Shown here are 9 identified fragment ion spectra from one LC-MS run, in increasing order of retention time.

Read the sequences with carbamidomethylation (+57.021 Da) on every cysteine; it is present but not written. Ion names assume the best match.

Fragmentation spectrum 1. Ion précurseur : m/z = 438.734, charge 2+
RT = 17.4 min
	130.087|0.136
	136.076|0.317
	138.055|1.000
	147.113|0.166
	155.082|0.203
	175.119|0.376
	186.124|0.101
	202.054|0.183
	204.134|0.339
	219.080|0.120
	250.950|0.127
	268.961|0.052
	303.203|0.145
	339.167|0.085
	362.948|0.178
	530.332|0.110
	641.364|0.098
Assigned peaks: y1 +K (147.113); y2 +G (204.134); y3 +V (303.203); y6 +GGL (530.332); b2 +AM[Oxidation] (219.080); y1-NH3 (130.087); y2-H2O (186.124); y7-NH3 (641.364); b2-CH4SO (155.082)
Match: AM[Oxidation]QGGLVGK - 99%
Organism: Equus caballus

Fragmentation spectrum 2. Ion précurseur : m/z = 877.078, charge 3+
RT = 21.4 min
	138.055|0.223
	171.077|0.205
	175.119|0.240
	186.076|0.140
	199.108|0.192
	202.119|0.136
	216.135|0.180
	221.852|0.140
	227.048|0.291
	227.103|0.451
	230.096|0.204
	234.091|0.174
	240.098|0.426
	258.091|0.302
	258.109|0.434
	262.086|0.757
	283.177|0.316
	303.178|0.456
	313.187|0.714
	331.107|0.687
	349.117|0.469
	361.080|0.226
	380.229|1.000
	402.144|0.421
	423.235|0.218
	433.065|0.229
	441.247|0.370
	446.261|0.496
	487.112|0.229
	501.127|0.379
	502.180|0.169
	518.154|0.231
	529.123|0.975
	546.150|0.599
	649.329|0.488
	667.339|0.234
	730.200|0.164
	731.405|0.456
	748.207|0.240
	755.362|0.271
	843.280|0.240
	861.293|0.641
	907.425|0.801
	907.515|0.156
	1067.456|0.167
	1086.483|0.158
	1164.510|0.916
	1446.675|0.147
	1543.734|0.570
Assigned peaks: y1 +R (175.119); y2 +Q (303.178); y8 (907.425); y9 +C (1067.456); y10 +P (1164.510); y13 +PGK (1446.675); y14 +P (1543.734); b2 +TC (262.086); b3 +S (349.117); b10 (1086.483); b3-H2O (331.107); b4-H2O (402.144); a2 (234.091); int. PGK (283.177); int. PSK (313.187); int. PPGK (380.229); int. PSKQ (441.247); int. PEPSKQ (667.339)
Match: TCSAPEPSKQPPGKPCPGSAYEQR - 90%
Organism: Equus caballus

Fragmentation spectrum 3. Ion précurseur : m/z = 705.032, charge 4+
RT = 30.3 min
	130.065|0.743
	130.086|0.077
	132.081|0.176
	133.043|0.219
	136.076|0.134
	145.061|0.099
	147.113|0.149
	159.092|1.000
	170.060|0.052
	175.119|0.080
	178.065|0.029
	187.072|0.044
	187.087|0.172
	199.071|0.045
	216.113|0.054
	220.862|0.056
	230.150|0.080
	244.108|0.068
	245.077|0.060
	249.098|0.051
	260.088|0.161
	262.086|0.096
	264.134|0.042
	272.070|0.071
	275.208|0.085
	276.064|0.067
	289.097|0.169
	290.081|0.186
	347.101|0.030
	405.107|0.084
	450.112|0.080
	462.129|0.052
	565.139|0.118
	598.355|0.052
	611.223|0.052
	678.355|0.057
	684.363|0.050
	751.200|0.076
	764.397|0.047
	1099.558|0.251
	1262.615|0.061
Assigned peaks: y1 +K (147.113); y2 +K (275.208); y6 (764.397); y9 +PTH (1099.558); y10 +Y (1262.615); b2 +CE (290.081); b3 +C (450.112); b4 +D (565.139); b6 +EG (751.200); y1-NH3 (130.086); b2-H2O (272.070); a1 (133.043); a2 (262.086); int. SG (145.061); int. EG (187.072); int. GW-CO (216.113); int. TK (230.150); int. GW (244.108); int. DE (245.077); int. SGD (260.088); int. CD (276.064); int. CQ (289.097); int. DAC (347.101); int. ECD (405.107); int. CDEG (462.129); int. PTHCD (611.223); immonium Y (136.076); immonium W (159.092)
Match: CECDEGWSGDACQYPTHCDLTKK - 90%
Organism: Equus caballus

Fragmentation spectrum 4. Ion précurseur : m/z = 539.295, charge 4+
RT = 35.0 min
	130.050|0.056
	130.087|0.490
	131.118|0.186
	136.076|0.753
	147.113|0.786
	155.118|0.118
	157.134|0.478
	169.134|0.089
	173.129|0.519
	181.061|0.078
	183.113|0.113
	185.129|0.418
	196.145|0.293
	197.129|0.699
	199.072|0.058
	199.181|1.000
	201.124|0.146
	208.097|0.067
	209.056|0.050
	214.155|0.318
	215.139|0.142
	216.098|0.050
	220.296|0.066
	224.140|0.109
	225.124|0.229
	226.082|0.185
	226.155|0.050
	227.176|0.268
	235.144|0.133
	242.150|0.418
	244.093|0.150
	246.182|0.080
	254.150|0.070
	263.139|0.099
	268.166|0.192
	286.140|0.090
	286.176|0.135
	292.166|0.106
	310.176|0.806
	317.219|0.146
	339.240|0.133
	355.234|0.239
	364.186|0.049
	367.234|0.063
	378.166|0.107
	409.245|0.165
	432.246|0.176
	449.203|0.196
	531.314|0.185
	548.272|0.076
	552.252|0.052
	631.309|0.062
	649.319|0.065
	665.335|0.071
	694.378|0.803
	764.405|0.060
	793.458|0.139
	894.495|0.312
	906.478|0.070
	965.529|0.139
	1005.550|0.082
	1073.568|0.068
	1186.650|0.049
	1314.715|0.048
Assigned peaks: y1 +K (147.113); y2 +Y (310.176); y3 +V (409.245); y8 (1073.568); y9 +I (1186.650); y11 +GA (1314.715); b2 +IL (227.176); b3 +Q (355.234); y1-NH3 (130.087); y2-H2O (292.166); b6-NH3 (694.378); a2 (199.181); int. AI-CO (157.134); int. AI (185.129); int. LQ-CO (214.155); int. EN-CO (216.098); int. EN-H2O (226.082); int. VY-CO (235.144); int. LQ (242.150); int. EN (244.093); int. VY (263.139); int. HREE (552.252); immonium Y (136.076)
Match: ILQIENEGAIHREEIVYK - 90%
Organism: Equus caballus

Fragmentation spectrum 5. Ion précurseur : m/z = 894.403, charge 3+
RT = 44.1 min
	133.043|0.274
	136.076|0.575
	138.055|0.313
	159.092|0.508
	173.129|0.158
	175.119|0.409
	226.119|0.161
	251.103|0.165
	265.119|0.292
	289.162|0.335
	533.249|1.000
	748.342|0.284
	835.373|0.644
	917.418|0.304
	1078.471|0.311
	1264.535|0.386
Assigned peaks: y1 +R (175.119); y4 +PTC (533.249); y6 +SQ (748.342); y7 +S (835.373); y9 +GW (1078.471); y11 +AD (1264.535); b9 (917.418); int. QP (226.119); immonium C(cam) (133.043); immonium W (159.092)
Match: TTGGKDEEVVQCLADGWSSQPTCR - 90%
Organism: Equus caballus

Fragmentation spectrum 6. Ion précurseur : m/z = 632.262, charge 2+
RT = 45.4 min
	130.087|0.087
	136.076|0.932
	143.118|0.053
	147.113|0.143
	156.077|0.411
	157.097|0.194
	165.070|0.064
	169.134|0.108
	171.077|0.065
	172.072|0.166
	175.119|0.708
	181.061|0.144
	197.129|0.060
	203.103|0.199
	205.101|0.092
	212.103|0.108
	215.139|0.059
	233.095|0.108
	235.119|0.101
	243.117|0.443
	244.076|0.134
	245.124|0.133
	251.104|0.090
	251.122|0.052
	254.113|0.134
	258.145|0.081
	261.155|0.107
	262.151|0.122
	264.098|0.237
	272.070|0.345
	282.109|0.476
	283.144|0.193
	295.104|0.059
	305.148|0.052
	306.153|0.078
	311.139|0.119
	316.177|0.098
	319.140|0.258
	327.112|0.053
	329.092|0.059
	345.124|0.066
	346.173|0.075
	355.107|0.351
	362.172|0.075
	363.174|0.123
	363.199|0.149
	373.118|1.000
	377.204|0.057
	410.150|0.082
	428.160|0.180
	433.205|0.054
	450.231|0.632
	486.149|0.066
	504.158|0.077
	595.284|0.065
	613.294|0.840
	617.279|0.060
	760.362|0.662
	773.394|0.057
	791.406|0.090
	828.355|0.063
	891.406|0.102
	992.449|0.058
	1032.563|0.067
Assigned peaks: y1 +R (175.119); y2 +S (262.151); y3 +T (363.199); y4 +S (450.231); y5 +Y (613.294); y6 +F (760.362); y7 +M (891.406); y8 +T (992.449); b2 +[Gln->pyro-Glu]-QC (272.070); b3 +T (373.118); b4 +M (504.158); y2-NH3 (245.124); y3-NH3 (346.173); y4-NH3 (433.205); y5-H2O (595.284); b3-H2O (355.107); b4-H2O (486.149); a2 (244.076); a3 (345.124); int. TM-CO (205.101); int. TM (233.095); int. YS (251.104); int. FY-CO (283.144); int. FY (311.139); immonium Y (136.076)
Match: [Gln->pyro-Glu]-QCTMFYSTSR - 99%
Organism: Equus caballus

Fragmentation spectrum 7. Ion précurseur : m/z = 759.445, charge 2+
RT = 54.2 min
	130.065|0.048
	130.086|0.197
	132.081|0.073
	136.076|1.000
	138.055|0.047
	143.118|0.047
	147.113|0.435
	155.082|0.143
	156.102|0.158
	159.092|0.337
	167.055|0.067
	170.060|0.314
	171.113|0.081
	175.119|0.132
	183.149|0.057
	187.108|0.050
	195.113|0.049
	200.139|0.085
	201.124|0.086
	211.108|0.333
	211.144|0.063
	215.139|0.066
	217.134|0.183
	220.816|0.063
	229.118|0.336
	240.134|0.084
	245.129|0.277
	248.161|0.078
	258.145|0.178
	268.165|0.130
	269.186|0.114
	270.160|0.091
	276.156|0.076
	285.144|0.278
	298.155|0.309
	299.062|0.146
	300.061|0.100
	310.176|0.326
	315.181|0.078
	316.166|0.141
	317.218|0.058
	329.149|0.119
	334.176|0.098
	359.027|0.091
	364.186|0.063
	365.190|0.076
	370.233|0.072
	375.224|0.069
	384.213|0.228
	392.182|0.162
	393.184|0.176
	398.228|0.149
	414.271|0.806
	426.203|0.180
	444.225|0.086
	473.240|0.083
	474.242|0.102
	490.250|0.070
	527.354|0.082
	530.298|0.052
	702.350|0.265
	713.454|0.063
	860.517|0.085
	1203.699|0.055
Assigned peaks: y1 +K (147.113); y3 +GL (317.218); y4 +P (414.271); y5 +I (527.354); y7 +SV (713.454); y8 +F (860.517); y11 +ETL (1203.699); b2 +WK (315.181); b3 +E (444.225); y1-NH3 (130.086); b2-NH3 (298.155); int. IPG (268.165); int. FSV-H2O (316.166); int. FSV (334.176); immonium W (159.092)
Match: WKETLFSVIPGLK - 99%
Organism: Equus caballus

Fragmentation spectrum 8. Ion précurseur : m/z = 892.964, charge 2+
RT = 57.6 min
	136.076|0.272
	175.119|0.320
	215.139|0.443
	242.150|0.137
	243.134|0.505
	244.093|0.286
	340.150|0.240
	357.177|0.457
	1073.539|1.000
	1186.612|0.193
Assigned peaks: y1 +R (175.119); y9 (1073.539); y10 +L (1186.612); b2 +EL (243.134); a2 (215.139); int. LQ (242.150); int. QD (244.093); int. LQD (357.177)
Match: ELLQDLPSENWATLR - 90%
Organism: Equus caballus

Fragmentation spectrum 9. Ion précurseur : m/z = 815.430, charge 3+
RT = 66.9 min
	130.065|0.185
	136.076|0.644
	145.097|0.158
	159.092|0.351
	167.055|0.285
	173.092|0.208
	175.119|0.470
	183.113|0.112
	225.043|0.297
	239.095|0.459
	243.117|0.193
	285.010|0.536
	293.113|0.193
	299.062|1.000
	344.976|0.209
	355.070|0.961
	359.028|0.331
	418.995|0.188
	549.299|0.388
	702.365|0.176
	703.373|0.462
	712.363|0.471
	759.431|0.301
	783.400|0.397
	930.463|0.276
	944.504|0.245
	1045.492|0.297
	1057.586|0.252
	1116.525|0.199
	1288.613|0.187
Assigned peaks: y1 +R (175.119); y5 (549.299); y6 +Y (712.363); y7 +A (783.400); y8 +F (930.463); y9 +D (1045.492); y10 +A (1116.525); y12 +TA (1288.613); b8 (944.504); b9 +L (1057.586); immonium Y (136.076)
Match: IKAEPLYELVTAADFAYSSTVR - 90%
Organism: Equus caballus

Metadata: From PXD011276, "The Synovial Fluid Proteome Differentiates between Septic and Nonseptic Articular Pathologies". Material from Equus caballus was analysed. The study profiles the equine synovial fluid proteome to find protein markers that separate septic from non-septic joint disease, and osteoarthritis from osteochondrosis. Synovial fluid from clinically diagnosed horses and from healthy abattoir joints was compared by label-free quantitative proteomics. The runs here cover the healthy, osteoarthritis and osteochondrosis groups. The digesting enzyme was trypsin. MS instrument: Q Exactive.